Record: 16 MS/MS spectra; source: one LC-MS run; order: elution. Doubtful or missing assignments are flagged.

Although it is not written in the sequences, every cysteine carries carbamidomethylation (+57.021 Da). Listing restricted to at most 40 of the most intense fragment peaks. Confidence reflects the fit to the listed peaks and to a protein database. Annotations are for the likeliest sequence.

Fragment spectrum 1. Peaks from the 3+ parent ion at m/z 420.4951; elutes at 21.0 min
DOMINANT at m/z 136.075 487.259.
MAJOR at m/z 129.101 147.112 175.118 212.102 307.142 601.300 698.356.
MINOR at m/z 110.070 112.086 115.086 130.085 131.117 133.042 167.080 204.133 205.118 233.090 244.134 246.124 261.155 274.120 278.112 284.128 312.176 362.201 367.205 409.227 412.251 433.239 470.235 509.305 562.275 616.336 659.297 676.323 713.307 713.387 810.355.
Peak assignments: 110.070: H immonium, 112.086: R-NH3 immonium, 133.042: a1, 175.118: y1, 713.307: y6, 810.355: y7
Possible peptides:
1) CECPPSCHGR	probable, 90%

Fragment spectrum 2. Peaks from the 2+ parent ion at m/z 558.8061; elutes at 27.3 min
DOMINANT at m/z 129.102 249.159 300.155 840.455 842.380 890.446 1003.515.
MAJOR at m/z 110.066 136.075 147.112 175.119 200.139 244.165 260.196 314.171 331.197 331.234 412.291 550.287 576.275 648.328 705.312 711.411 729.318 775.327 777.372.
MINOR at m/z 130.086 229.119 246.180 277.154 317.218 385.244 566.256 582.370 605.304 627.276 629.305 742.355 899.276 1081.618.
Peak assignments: 129.102: y1-H2O, 130.086: y1-NH3, 136.075: Y immonium, 147.112: y1, 249.159: a2, 277.154: b2, 550.287: prec-NH3(2+), 582.370: y5, 711.411: y6, 729.318: b6, 840.455: y7, 1003.515: y8
Possible peptides:
1) LYEEHGIKK	confident, 99%

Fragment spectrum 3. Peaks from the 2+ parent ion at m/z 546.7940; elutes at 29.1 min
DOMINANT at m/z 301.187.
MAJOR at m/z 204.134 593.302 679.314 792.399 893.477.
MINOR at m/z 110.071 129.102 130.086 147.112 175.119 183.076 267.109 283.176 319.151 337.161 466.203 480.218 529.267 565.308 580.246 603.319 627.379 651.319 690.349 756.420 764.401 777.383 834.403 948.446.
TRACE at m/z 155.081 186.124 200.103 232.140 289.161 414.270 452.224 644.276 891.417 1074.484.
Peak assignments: 110.071: H immonium, 129.102: y1-H2O, 130.086: y1-NH3, 147.112: y1, 155.081: internal PG, 183.076: b2-NH3, 186.124: y2-H2O, 200.103: b2, 204.134: y2, 267.109: internal HE, 283.176: y3-H2O, 301.187: y3, 319.151: b3-H2O, 337.161: b3, 414.270: y4, 466.203: b4, 580.246: b6, 627.379: y7, 651.319: a7, 679.314: b7, 756.420: y8, 764.401: a8, 792.399: b8, 893.477: y9
Possible peptides:
1) AQHEGGVIPGK	confident, 99%

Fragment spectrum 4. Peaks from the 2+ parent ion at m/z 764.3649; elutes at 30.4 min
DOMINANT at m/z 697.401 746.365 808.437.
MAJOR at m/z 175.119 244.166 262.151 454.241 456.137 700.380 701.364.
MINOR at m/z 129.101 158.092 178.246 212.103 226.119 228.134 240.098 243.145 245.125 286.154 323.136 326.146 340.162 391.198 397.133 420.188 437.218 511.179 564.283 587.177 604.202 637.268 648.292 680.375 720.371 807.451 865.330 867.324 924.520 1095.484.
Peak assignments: 129.101: y1-H2O, 244.166: y2, 326.146: internal PNN, 340.162: internal QPN, 454.241: internal PNNK, 456.137: b5-NH3, 587.177: b6-NH3, 604.202: b6, 680.375: y6-NH3, 697.401: y6, 808.437: y7-NH3, 924.520: y8
Possible peptides:
1) GDADNMVQPNNKPK	possible, 60%

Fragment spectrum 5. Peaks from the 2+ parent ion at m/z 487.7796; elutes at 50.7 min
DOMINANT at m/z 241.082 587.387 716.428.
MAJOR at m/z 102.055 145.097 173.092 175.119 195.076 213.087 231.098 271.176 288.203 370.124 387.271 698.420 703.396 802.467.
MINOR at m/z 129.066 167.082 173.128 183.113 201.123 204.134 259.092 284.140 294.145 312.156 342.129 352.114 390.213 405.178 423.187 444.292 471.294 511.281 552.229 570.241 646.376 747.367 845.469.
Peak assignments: 102.055: E immonium, 145.097: a2, 173.092: b2, 201.123: y2-NH3, 646.376: y6, 703.396: y7, 802.467: y8
Possible peptides:
1) TAVGSVLEAK	probable, 90%

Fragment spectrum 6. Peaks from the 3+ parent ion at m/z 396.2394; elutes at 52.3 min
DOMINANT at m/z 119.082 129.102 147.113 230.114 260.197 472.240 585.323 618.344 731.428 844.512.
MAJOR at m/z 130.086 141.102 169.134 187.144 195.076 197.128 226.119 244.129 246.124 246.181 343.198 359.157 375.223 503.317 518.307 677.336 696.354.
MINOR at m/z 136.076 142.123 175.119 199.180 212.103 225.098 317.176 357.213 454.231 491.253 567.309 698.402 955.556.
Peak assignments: 129.102: y1-H2O, 130.086: y1-NH3, 147.113: y1, 187.144: y3(2+), 199.180: a2, 260.197: y2, 343.198: internal LQT, 357.213: y6-H2O(2+), 359.157: internal TQE, 472.240: internal TQEL, 731.428: y6
Possible peptides:
1) LLQTTQELLK	probable, 85%

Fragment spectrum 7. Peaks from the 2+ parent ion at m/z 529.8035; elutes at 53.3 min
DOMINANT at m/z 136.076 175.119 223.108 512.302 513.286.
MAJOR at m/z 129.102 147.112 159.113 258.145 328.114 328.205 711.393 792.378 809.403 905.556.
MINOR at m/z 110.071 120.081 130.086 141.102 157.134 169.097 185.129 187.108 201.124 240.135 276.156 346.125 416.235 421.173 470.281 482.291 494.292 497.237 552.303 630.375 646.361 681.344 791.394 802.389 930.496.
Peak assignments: 129.102: y1-H2O, 130.086: y1-NH3, 147.112: y1, 258.145: y2-NH3, 630.375: y5, 930.496: y7
Possible peptides:
1) KNWELLQK	possible, 45%
2) KNWELIQK	possible, 45%
The I/L forms fit the peaks equally well.

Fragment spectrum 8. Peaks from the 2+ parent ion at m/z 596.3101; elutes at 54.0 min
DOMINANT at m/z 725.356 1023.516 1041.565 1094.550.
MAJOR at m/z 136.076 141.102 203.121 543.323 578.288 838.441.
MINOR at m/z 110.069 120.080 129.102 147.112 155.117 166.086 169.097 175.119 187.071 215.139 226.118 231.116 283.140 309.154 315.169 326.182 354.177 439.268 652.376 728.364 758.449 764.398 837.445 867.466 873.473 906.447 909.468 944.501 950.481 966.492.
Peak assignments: 120.080: F immonium, 141.102: a2, 169.097: b2, 175.119: y1, 226.118: b3, 283.140: b4, 326.182: a5, 354.177: b5, 578.288: y6, 725.356: y7, 838.441: y8, 909.468: y9, 966.492: y10, 1023.516: y11, 1094.550: y12
Possible peptides:
1) PAGGALFGSSATR	confident, 99%

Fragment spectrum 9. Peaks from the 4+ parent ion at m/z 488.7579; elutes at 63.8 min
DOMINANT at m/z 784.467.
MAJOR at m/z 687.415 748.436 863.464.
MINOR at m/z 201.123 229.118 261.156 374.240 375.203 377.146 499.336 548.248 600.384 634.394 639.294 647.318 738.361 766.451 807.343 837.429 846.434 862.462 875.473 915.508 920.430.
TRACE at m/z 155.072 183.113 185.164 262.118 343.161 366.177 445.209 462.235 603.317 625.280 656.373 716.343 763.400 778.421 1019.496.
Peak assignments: 183.113: internal TV-H2O, 201.123: internal TV, 229.118: internal VE, 366.177: internal VEH, 499.336: y4, 548.248: b5-H2O, 600.384: y5, 647.318: b6-H2O, 687.415: y6, 766.451: y7-H2O, 784.467: y7, 807.343: b7-H2O, 915.508: y8, 920.430: b8-H2O, 1019.496: b9-H2O
Possible peptides:
1) EAVEHVCLVMPSTVRPK	probable, 90%

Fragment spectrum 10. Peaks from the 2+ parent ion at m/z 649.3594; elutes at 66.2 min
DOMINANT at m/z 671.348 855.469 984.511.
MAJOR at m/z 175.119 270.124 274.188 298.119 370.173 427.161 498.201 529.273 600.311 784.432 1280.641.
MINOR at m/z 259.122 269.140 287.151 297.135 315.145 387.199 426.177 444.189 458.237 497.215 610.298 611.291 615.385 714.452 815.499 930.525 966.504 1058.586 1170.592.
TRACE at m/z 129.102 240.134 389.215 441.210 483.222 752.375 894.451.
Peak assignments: 175.119: y1, 240.134: b2, 274.188: y2, 389.215: y3, 483.222: b4, 615.385: y5, 714.452: y6, 815.499: y7, 930.525: y8, 1058.586: y9
Possible peptides:
1) [Gln->pyro-Glu]-QKQDTVLIDVR	probable, 90%
Probably co-isolated: QWEAIAAAAPDR (2+, m/z 649.83): 315.145: b2, 387.199: y3, 444.189: b3, 458.237: y4, 529.273: y5, 600.311: y6, 671.348: y7, 784.432: y8, 855.469: y9, 984.511: y10, 1170.592: y11

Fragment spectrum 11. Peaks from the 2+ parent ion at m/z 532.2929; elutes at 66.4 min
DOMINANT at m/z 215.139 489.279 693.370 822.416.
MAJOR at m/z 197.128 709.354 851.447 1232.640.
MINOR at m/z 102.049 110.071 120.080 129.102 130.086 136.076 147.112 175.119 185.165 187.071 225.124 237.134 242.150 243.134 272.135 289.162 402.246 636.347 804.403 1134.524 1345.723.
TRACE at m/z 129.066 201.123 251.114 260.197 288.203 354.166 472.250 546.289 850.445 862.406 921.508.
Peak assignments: 136.076: Y immonium, 175.119: y1, 242.150: b3, 288.203: y2, 546.289: y4, 709.354: y5, 921.508: y7
Possible peptides:
1) AAVLYEELR	probable, 90%
Probably co-isolated: EIEGFSLNR (2+, m/z 532.77): 243.134: b2, 289.162: y2, 402.246: y3, 489.279: y4, 636.347: y5, 693.370: y6, 822.416: y7

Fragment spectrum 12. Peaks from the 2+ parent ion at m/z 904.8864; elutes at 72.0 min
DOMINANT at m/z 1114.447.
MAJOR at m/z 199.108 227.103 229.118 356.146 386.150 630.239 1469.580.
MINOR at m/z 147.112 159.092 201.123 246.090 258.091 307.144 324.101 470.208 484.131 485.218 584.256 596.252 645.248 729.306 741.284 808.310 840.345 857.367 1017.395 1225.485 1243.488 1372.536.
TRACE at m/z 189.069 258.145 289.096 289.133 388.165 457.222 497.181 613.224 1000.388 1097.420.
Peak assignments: 147.112: y1, 159.092: W immonium, 189.069: b2, 246.090: b3, 258.145: y2-NH3
Possible peptides:
1) GMGAWDDEVDSEEIQK	possible, 60%

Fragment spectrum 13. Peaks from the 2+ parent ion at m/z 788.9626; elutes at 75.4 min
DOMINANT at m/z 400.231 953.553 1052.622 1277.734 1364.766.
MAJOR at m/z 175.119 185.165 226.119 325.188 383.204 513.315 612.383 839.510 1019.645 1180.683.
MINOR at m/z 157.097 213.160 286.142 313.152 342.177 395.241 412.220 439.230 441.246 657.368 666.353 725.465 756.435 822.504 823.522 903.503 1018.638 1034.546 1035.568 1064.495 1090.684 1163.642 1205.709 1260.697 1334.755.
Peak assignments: 175.119: y1, 185.165: a2, 213.160: b2, 226.119: internal PQ, 313.152: internal SPQ, 325.188: internal PQV, 342.177: internal QVN, 383.204: y3-NH3, 400.231: y3, 412.220: internal VSPQ, 439.230: internal PQVN, 441.246: internal VNNL, 513.315: y4, 612.383: y5, 666.353: internal PQVNNL, 725.465: y6, 839.510: y7, 953.553: y8, 1052.622: y9, 1180.683: y10, 1260.697: y11-NH3, 1277.734: y11, 1364.766: y12
Possible peptides:
1) IVSPQVNNLVIPQR	confident, 99%

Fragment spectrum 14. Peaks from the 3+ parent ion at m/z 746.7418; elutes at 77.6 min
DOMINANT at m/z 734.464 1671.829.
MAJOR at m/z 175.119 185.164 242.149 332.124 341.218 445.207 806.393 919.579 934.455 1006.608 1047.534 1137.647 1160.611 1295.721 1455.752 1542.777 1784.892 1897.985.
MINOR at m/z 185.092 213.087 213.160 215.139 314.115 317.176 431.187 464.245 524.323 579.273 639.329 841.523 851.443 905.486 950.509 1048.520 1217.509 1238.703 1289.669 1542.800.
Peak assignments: 175.119: y1, 185.164: a2, 213.160: b2, 242.149: internal LQ, 341.218: b3, 524.323: y4, 734.464: y6, 919.579: y8, 1006.608: y9, 1137.647: y10, 1238.703: y11, 1295.721: y12, 1455.752: y13, 1542.777: y14, 1671.829: y15, 1784.892: y16, 1897.985: y17
Possible peptides:
1) VLQLIESCGTMSGKPLHIVR	confident, 99%

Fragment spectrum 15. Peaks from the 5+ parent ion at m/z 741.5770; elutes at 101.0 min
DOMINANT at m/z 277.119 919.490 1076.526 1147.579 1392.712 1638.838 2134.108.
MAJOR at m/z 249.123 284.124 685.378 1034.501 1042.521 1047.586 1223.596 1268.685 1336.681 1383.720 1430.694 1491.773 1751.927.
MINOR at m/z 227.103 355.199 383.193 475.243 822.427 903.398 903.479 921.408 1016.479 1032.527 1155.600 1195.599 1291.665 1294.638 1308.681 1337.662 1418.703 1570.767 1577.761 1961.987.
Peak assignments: 227.103: internal PE, 249.123: a2, 277.119: b2, 284.124: internal PAD, 383.193: internal PEVG, 475.243: y3, 685.378: y5, 903.398: b8-H2O, 919.490: y7, 921.408: b8, 1047.586: y8, 1147.579: b21-H2O(2+), 1291.665: y10, 1383.720: y24-NH3(2+), 1392.712: y11, 1491.773: y12, 1570.767: b14, 1638.838: y13, 1751.927: y14, 2134.108: y18
Possible peptides:
1) FEFPEVGDQGHTIIPADVIFVTEDKPHPIYHR	probable, 90%

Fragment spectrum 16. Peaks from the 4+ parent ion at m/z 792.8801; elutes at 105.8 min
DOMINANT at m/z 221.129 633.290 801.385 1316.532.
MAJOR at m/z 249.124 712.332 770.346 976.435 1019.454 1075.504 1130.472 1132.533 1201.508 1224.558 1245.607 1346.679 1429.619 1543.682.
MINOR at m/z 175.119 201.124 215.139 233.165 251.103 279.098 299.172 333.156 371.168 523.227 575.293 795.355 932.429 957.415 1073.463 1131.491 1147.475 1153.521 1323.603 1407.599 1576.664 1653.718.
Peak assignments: 221.129: a2, 249.124: b2, 633.290: y5, 770.346: y6, 1130.472: y10, 1153.521: b12, 1201.508: y11, 1224.558: b13, 1316.532: y12, 1429.619: y13
Possible peptides:
1) TFGEAAGHPDGLAVLGVFLDAGSTDHPEMEK	probable, 90%
Probably co-isolated: YDLGQFFVDCLSMPEHYQK (3+, m/z 793.03): 279.098: b2, 575.293: y4, 801.385: y6, 932.429: y7, 1019.454: y8, 1132.533: y9, 1407.599: y11, 1576.664: b13

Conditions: The study traces how sperm conjugation evolved across arthropods and uses comparative proteomics of spermatostyles (sperm conjugate structures) from true bugs to test for molecular convergence with beetles. Spermatostyles pooled from several males were prepared in two replicate samples per species, each split into four gel slices. Sample details: organism: Cuerna striata; material: spermatostyles (pooled from several males); extract: SDS-PAGE gel slice, in-gel tryptic digest; fraction: gel slice 4. Cleavage enzyme: trypsin. Mass spectrometer: Orbitrap Fusion Lumos.